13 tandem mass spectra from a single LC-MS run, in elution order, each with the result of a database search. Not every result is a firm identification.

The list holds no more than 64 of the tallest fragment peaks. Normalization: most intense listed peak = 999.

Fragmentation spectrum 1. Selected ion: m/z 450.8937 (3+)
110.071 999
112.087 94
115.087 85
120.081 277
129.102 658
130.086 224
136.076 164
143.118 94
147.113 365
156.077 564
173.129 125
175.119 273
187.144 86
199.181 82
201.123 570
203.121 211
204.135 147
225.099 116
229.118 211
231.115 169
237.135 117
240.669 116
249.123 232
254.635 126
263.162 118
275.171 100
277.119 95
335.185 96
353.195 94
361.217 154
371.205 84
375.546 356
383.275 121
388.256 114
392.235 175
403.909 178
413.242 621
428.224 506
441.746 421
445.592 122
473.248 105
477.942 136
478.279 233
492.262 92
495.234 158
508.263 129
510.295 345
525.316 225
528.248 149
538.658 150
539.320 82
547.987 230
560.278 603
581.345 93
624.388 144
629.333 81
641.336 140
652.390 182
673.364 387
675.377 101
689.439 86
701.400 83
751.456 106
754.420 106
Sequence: TERIEETMSVR (prob. 90%)
Molecular formula: C54H95N17O21S
Calculated monoisotopic mass: 1349.6609 Da
Residues the ladder does not order: T1-E5, E6-T7, S9-V10
Ion assignments:
| m/z | ion |
|---|---|
| 112.09 | immonium R-NH3 |
| 175.12 | y1 |
| 361.22 | y3 |
| 492.26 | y4 |
| 629.33 | b5 |

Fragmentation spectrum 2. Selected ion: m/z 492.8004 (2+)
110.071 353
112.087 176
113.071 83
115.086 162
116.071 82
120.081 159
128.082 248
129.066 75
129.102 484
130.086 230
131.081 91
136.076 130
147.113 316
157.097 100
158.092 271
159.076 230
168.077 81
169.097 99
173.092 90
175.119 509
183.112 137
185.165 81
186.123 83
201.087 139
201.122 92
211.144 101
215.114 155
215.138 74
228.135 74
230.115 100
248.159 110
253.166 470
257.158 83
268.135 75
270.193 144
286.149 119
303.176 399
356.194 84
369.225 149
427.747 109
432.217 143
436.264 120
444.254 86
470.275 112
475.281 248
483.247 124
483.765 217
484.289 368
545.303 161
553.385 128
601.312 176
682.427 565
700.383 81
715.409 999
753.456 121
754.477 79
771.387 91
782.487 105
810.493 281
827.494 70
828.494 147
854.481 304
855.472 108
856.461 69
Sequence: IRGLLEAGR (prob. 99%)
Molecular formula: C42H77N15O12
Calculated monoisotopic mass: 983.5876 Da
Residues the ladder does not order: G3-L4
Ion assignments:
| m/z | ion |
|---|---|
| 112.09 | immonium R-NH3 |
| 129.07 | int(AG) |
| 158.09 | y1-NH3 |
| 173.09 | int(EA-CO) |
| 175.12 | y1 |
| 201.09 | int(EA) |
| 215.11 | y2-NH3 |
| 253.17 | b2-NH3 |
| 270.19 | b2 |
| 286.15 | y3-NH3 |
| 303.18 | y3 |
| 427.75 | y8-NH3^2 |
| 432.22 | y4 |
| 436.26 | y8^2 |
| 484.29 | precursor-NH3^2 |
| 545.30 | y5 |
| 553.39 | b5 |
| 682.43 | b6 |
| 715.41 | y7 |
| 753.46 | b7 |
| 782.49 | a8 |
| 810.49 | b8 |
| 854.48 | y8-NH3 |

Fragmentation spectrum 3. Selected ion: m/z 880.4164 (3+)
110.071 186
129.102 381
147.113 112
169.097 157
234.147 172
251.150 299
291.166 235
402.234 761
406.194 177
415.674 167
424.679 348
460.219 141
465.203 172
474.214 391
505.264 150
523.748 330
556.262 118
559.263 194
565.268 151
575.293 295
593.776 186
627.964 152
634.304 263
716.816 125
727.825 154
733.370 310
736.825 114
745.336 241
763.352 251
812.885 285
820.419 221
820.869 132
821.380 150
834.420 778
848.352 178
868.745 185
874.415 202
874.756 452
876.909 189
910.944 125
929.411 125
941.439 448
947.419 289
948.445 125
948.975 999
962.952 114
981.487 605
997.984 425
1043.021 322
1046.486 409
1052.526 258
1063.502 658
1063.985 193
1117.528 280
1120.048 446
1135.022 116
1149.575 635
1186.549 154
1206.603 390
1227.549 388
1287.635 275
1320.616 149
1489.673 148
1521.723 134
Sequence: LHDEDHTVVASNNGPAFTVEVDGSK with an M+1 precursor (prob. 90%)
Molecular formula: C112H172N32O42
Calculated monoisotopic mass: 2637.2307 Da
Residues the ladder does not order: L1-H2, D3-T7, S11-N13
Ion assignments:
| m/z | ion |
|---|---|
| 110.07 | immonium H |
| 129.10 | y1-H2O |
| 147.11 | y1 |
| 169.10 | int(PA) |
| 234.15 | y2 |
| 251.15 | b2 |
| 291.17 | y3 |
| 406.19 | y4 |
| 415.67 | b7-H2O^2 |
| 424.68 | b7^2 |
| 465.20 | b8-H2O^2 |
| 474.21 | b8^2 |
| 505.26 | y5 |
| 523.75 | b9^2 |
| 559.26 | b10^2 |
| 575.29 | y11^2 |
| 593.78 | b11-H2O^2 |
| 634.30 | y6 |
| 733.37 | y7 |
| 736.83 | b14-NH3^2 |
| 745.34 | b14^2 |
| 820.87 | b16-NH3^2 |
| 834.42 | y8 |
| 848.35 | b7 |
| 874.42 | precursor-NH3^3 |
| 874.76 | precursor-NH3^3+i |
| 929.41 | b8-H2O |
| 947.42 | b8 |
| 981.49 | y9 |
| 1046.49 | b9 |
| 1052.53 | y10 |
| 1063.50 | y21-H2O^2 |
| 1117.53 | b10 |
| 1149.58 | y11 |
| 1186.55 | b11-H2O |
| 1206.60 | y12 |
| 1489.67 | b14 |
| 1521.72 | y15 |

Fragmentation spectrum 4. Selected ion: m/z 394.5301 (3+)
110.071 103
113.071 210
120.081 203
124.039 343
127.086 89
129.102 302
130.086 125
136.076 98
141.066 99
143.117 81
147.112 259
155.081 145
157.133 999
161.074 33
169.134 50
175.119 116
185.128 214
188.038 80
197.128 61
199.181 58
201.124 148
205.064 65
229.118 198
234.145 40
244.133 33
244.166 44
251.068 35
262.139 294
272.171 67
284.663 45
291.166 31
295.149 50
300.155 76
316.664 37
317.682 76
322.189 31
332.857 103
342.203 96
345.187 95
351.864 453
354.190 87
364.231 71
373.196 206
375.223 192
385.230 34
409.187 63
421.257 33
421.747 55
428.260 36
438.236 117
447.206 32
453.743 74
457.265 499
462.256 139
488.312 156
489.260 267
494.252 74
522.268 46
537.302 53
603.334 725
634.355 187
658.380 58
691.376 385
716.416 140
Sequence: GM[Oxidation]ADRIISM[Oxidation]R (prob. 90%)
Molecular formula: C46H84N16O16S2
Calculated monoisotopic mass: 1180.5693 Da
Residues the ladder does not order: G1-M2, D4-I6, S8-M9
Ion assignments:
| m/z | ion |
|---|---|
| 141.07 | b2-CH4SO |
| 175.12 | y1 |
| 205.06 | b2 |
| 345.19 | y3-CH4SO |
| 373.20 | precursor-CH4SO^3 |
| 409.19 | y3 |
| 421.75 | y7-CH4SO^2 |
| 453.74 | y7^2 |
| 457.27 | y8-CH4SO^2 |
| 489.26 | y8^2 |
| 522.27 | y4 |

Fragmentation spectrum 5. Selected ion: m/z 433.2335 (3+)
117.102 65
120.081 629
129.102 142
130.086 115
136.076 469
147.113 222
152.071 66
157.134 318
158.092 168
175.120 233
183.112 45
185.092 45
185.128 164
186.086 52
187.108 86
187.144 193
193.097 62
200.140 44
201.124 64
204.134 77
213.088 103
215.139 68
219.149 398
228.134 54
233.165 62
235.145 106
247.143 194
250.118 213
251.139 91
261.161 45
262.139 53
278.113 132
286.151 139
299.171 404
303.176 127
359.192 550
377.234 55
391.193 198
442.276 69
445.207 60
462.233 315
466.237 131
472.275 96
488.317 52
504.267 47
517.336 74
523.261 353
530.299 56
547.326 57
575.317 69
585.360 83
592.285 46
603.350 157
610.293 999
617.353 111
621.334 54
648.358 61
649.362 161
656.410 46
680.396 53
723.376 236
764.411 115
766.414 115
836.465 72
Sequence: AINYLISGYQR (prob. 99%)
Molecular formula: C59H92N16O17
Calculated monoisotopic mass: 1296.6826 Da
Residues the ladder does not order: A1-I2
Ion assignments:
| m/z | ion |
|---|---|
| 136.08 | immonium Y |
| 157.13 | a2 |
| 158.09 | y1-NH3 |
| 175.12 | y1 |
| 183.11 | int(IS-H2O) |
| 185.13 | b2 |
| 200.14 | int(IN-CO) |
| 201.12 | int(IS) |
| 228.13 | int(IN) |
| 250.12 | int(NY-CO) |
| 278.11 | int(NY) |
| 286.15 | y2-NH3 |
| 299.17 | b3 |
| 303.18 | y2 |
| 445.21 | b4-NH3 |
| 462.23 | b4 |
| 466.24 | y3 |
| 523.26 | y4 |
| 547.33 | a5 |
| 575.32 | b5 |
| 592.29 | y5-H2O |
| 610.29 | y5 |
| 723.38 | y6 |
| 836.47 | y7 |

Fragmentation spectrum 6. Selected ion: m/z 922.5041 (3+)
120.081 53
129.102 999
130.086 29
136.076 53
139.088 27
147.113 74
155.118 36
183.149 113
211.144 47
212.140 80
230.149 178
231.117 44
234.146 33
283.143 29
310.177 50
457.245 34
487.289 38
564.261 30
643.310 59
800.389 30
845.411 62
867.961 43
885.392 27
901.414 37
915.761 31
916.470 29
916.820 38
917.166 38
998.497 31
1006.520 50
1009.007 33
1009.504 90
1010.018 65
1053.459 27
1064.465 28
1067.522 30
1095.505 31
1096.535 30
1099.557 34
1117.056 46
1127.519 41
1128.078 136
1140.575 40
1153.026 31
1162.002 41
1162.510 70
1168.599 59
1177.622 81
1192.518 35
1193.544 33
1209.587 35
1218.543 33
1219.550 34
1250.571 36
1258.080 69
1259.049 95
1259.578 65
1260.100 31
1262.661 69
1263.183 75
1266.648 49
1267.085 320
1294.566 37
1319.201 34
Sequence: KLGLVGWVQNTDRGTVQGQLQGPVSK (prob. 90%)
Molecular formula: C121H201N37O37
Calculated monoisotopic mass: 2764.4984 Da
Residues the ladder does not order: G3-L4, V8-Q21, G22-V24
Ion assignments:
| m/z | ion |
|---|---|
| 129.10 | y1-H2O |
| 130.09 | y1-NH3 |
| 147.11 | y1 |
| 234.15 | y2 |
| 487.29 | y5 |
| 916.82 | precursor-NH3^3 |
| 1006.52 | y19^2 |
| 1099.56 | y20^2 |
| 1128.08 | y21^2 |
| 1168.60 | y22-H2O^2 |
| 1177.62 | y22^2 |
| 1262.66 | y24^2 |
| 1319.20 | y25^2 |

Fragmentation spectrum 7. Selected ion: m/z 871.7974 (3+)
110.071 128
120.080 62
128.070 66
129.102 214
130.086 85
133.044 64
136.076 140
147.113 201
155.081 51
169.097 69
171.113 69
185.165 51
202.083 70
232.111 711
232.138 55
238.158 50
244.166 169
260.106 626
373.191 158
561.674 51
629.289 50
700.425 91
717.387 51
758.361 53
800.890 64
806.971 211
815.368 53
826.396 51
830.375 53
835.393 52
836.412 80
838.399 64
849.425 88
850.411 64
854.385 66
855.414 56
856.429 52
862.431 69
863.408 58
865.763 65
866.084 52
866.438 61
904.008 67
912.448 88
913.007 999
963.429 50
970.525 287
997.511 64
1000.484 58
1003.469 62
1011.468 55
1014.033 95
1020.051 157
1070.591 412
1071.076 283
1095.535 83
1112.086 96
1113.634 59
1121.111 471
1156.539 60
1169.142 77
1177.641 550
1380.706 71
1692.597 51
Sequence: C[Carbamidomethyl]VLTTVDPDTGIIDRKEPLETLK (prob. 90%)
Molecular formula: C113H193N29O39S
Calculated monoisotopic mass: 2612.3731 Da
Residues the ladder does not order: C1-V2, P8-D9, T10-E17, P18-L22
Ion assignments:
| m/z | ion |
|---|---|
| 129.10 | y1-H2O |
| 130.09 | y1-NH3 |
| 133.04 | a1 |
| 147.11 | y1 |
| 171.11 | int(GI) |
| 232.11 | a2 |
| 260.11 | b2 |
| 373.19 | b3 |
| 700.43 | y6 |
| 806.97 | y14^2 |
| 904.01 | y16-H2O^2 |
| 913.01 | y16^2 |
| 970.53 | y17^2 |
| 997.51 | b18-NH3^2 |
| 1020.05 | y18^2 |
| 1070.59 | y19^2 |
| 1112.09 | y20-H2O^2 |
| 1121.11 | y20^2 |
| 1169.14 | y21-NH3^2 |
| 1177.64 | y21^2 |

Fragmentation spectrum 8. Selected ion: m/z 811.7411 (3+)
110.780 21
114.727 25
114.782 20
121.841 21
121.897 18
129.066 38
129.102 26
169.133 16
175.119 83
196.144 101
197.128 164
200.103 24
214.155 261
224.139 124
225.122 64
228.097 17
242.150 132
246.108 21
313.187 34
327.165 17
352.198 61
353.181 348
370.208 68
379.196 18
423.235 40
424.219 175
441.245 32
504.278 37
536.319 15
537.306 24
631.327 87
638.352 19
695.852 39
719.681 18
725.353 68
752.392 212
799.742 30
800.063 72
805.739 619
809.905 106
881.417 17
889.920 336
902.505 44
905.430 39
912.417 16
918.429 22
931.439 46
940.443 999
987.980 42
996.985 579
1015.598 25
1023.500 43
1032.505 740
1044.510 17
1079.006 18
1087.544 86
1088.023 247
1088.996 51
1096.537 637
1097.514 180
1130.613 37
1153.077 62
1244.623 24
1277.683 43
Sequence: QLQALTC[Carbamidomethyl]DLESLRGTNESLER (prob. 99%)
Molecular formula: C99H169N31O38S
Calculated monoisotopic mass: 2432.1966 Da
Residues the ladder does not order: S11-R13, G14-E17, S18-E20
Ion assignments:
| m/z | ion |
|---|---|
| 175.12 | y1 |
| 200.10 | int(QA) |
| 214.16 | a2 |
| 224.14 | b2-H2O |
| 225.12 | b2-NH3 |
| 242.15 | b2 |
| 313.19 | int(LQA) |
| 352.20 | b3-H2O |
| 353.18 | b3-NH3 |
| 370.21 | b3 |
| 423.24 | b4-H2O |
| 424.22 | b4-NH3 |
| 441.25 | b4 |
| 504.28 | y4 |
| 536.32 | b5-H2O |
| 537.31 | b5-NH3 |
| 631.33 | y11^2 |
| 638.35 | b6-NH3 |
| 695.85 | y12^2 |
| 752.39 | y13^2 |
| 805.74 | precursor-H2O^3 |
| 809.91 | y14^2 |
| 889.92 | y15^2 |
| 905.43 | y8 |
| 912.42 | b8-H2O |
| 931.44 | y16-H2O^2 |
| 940.44 | y16^2 |
| 987.98 | y17-H2O^2 |
| 996.99 | y17^2 |
| 1023.50 | y18-H2O^2 |
| 1032.51 | y18^2 |
| 1044.51 | y9-NH3 |
| 1088.02 | y19-NH3^2 |
| 1096.54 | y19^2 |
| 1153.08 | y20^2 |
| 1244.62 | y11-NH3 |

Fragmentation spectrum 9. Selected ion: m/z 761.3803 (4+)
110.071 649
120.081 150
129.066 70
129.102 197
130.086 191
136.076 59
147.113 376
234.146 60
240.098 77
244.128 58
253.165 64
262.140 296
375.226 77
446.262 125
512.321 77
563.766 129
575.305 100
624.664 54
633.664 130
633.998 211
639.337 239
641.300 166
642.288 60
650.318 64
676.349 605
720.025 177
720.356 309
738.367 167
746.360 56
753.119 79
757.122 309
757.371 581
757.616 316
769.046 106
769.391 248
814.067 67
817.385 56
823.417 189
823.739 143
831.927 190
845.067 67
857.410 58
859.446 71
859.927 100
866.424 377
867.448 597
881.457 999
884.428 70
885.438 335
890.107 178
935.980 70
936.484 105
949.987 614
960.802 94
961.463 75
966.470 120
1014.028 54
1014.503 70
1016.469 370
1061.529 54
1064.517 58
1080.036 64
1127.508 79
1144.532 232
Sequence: LRLEPFC[Carbamidomethyl]TQRPYTVHQMFYEALDK (prob. 99%)
Molecular formula: C138H208N36O38S2
Calculated monoisotopic mass: 3041.4892 Da
Residues the ladder does not order: L1-E4, P5-T13
Ion assignments:
| m/z | ion |
|---|---|
| 110.07 | immonium H |
| 120.08 | immonium F |
| 129.10 | y1-H2O |
| 130.09 | y1-NH3 |
| 136.08 | immonium Y |
| 147.11 | y1 |
| 244.13 | y2-H2O |
| 253.17 | b2-NH3 |
| 262.14 | y2 |
| 375.23 | y3 |
| 446.26 | y4 |
| 512.32 | b4 |
| 563.77 | y9-H2O^2 |
| 575.31 | y5 |
| 633.66 | b15^3 |
| 634.00 | b15^3+i |
| 641.30 | y10^2 |
| 676.35 | b16^3 |
| 720.03 | b17^3 |
| 720.36 | y6-H2O |
| 738.37 | y6 |
| 757.12 | precursor-NH3^4 |
| 757.37 | precursor-NH3^4+i |
| 757.62 | precursor-NH3^4+2i |
| 769.05 | b18^3 |
| 823.42 | b19^3 |
| 831.93 | b13^2 |
| 866.42 | b20^3 |
| 881.46 | b14^2 |
| 885.44 | y7 |
| 890.11 | b21^3 |
| 949.99 | b15^2 |
| 1014.03 | b16^2 |
| 1016.47 | y8 |
| 1127.51 | y9-NH3 |
| 1144.53 | y9 |

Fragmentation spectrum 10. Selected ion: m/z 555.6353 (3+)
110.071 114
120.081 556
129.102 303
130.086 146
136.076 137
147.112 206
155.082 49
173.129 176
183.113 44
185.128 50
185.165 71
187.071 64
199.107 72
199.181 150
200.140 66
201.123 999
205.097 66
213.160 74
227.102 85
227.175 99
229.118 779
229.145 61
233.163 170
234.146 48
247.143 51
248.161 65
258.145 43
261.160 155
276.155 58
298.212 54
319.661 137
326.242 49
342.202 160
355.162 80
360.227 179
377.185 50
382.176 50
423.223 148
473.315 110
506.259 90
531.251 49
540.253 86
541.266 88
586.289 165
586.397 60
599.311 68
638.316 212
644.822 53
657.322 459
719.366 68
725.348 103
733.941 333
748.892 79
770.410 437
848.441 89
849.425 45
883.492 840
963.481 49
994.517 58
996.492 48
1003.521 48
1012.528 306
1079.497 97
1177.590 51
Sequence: LFVLLPEQSPGSYSK (prob. 99%)
Molecular formula: C78H121N17O23
Calculated monoisotopic mass: 1663.8821 Da
Residues the ladder does not order: L1-F2, P6-Q8, G11-S12
Ion assignments:
| m/z | ion |
|---|---|
| 120.08 | immonium F |
| 129.10 | y1-H2O |
| 130.09 | y1-NH3 |
| 136.08 | immonium Y |
| 147.11 | y1 |
| 199.11 | y3^2 |
| 233.16 | a2 |
| 234.15 | y2 |
| 261.16 | b2 |
| 319.66 | y6^2 |
| 326.24 | int(VLL) |
| 355.16 | int(PEQ) |
| 360.23 | b3 |
| 473.32 | b4 |
| 531.25 | y10-H2O^2 |
| 540.25 | y10^2 |
| 541.27 | y5 |
| 586.40 | b5 |
| 638.32 | y6 |
| 644.82 | y12-NH3^2 |
| 725.35 | y7 |
| 1079.50 | y10 |
Probable second peptide in the scan: VELIAYFEK, 2+, precursor 556.30. Ions: b2 229.12, y2 276.16, b3 342.20, y3 423.22, y4 586.29, y5 657.32, y6 770.41, y7 883.49, y8 1012.53

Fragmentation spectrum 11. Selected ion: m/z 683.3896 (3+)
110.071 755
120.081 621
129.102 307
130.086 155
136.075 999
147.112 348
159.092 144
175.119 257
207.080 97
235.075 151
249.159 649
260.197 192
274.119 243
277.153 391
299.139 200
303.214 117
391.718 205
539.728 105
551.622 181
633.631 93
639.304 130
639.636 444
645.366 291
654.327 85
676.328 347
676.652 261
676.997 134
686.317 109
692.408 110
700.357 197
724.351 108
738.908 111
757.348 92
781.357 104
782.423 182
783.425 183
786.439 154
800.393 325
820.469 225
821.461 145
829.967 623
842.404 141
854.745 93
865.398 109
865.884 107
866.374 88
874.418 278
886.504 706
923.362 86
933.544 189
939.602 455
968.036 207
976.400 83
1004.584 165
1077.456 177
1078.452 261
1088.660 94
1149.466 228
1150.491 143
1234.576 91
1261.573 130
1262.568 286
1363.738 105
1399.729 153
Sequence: LYLSQNQISRFPVELIK (prob. 85%)
Molecular formula: C95H154N24O26
Calculated monoisotopic mass: 2047.1466 Da
Residues the ladder does not order: Q5-I8, S9-L15
Ion assignments:
| m/z | ion |
|---|---|
| 120.08 | immonium F |
| 129.10 | y1-H2O |
| 130.09 | y1-NH3 |
| 136.08 | immonium Y |
| 147.11 | y1 |
| 249.16 | a2 |
| 260.20 | y2 |
| 277.15 | b2 |
| 786.44 | y13^2 |
| 821.46 | y14-NH3^2 |
| 829.97 | y14^2 |
| 886.50 | y15^2 |
| 968.04 | y16^2 |
| 1088.66 | y9 |
Probable second peptide in the scan: M[Oxidation]SSTFIGNSTAIQELFKR, 3+, precursor 682.68. Ions: y1 175.12, b2 235.08, y2 303.21, y5 692.41, y6 820.47, y7 933.54, y8 1004.58

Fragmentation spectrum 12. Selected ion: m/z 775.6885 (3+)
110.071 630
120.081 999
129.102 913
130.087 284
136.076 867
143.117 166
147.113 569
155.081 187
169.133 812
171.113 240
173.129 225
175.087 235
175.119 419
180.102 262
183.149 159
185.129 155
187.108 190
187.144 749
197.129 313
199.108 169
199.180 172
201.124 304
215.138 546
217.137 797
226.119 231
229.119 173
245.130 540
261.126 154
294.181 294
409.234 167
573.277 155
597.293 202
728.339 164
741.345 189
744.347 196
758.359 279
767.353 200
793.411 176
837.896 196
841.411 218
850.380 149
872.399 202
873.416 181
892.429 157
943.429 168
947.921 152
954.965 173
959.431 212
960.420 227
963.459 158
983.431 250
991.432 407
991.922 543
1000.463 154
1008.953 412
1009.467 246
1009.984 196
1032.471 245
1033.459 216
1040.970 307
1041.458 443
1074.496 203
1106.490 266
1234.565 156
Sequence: LMVSMLDRDM[Oxidation]SGTMGFNEFK (prob. 55%); alternatively LMVSM[Oxidation]LDRDMSGTMGFNEFK (prob. 35%)
Ion assignments (first sequence):
| m/z | ion |
|---|---|
| 120.08 | immonium F |
| 129.10 | y1-H2O |
| 130.09 | y1-NH3 |
| 147.11 | y1 |
| 217.14 | a2 |
| 245.13 | b2 |
| 294.18 | y2 |
| 741.35 | y6 |
| 872.40 | y7 |
| 947.92 | y16^2 |
| 959.43 | y17-CH4SO^2 |
| 991.43 | y17^2 |
| 1040.97 | y18^2 |
| 1106.49 | y19^2 |

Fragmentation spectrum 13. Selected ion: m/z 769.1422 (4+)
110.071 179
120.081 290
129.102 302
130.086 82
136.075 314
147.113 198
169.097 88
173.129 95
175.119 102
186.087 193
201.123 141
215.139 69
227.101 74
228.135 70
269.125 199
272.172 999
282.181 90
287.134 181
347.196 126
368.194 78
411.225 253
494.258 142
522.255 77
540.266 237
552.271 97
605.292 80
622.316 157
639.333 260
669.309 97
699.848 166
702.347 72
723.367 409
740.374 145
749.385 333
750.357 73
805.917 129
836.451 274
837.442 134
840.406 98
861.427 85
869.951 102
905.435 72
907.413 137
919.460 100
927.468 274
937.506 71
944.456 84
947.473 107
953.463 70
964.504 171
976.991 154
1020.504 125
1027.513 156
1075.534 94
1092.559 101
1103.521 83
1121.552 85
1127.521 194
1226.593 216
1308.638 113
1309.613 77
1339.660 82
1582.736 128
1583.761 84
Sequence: INGDKTDYLTVDQLVSFLNEHQRDPR (prob. 90%)
Molecular formula: C133H209N39O45
Calculated monoisotopic mass: 3072.5265 Da
Residues the ladder does not order: I1-N2, G3-Y8, S16-D24
Ion assignments:
| m/z | ion |
|---|---|
| 110.07 | immonium H |
| 120.08 | immonium F |
| 136.08 | immonium Y |
| 173.13 | int(TV-CO) |
| 175.12 | y1 |
| 201.12 | int(TV) |
| 215.14 | int(LT) |
| 228.14 | b2 |
| 272.17 | y2 |
| 552.27 | b10-H2O^2 |
| 699.85 | y11^2 |
| 740.37 | y12-H2O^2 |
| 749.39 | y12^2 |
| 805.92 | y13^2 |
| 861.43 | y14-NH3^2 |
| 869.95 | y14^2 |
| 907.41 | b8 |
| 919.46 | y7-H2O |
| 927.47 | y15^2 |
| 976.99 | y16^2 |
| 1020.50 | b9 |
| 1027.51 | y17^2 |
| 1075.53 | y18-NH3^2 |
| 1103.52 | b10-H2O |
| 1121.55 | b10 |
Probable second peptide in the scan: ANTVYGLGFASEQQLTQFAEK, 3+, precursor 768.05. Ions: y1 147.11, b2 186.09, b3 287.13, y4 494.26, y5 622.32, y6 723.37, y7 836.45, y8 964.50, y11 1308.64, y14 1583.76

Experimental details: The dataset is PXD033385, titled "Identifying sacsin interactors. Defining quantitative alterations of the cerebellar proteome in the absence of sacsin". The study covers Homo sapiens and Mus musculus. Sample conditions: strain: C57BL/6; material: cerebellum; genotype: wild type; extract: whole tissue lysate (8 M urea); method: Orbitrap Exploris 480. Proteins were digested with trypsin. These are HCD spectra.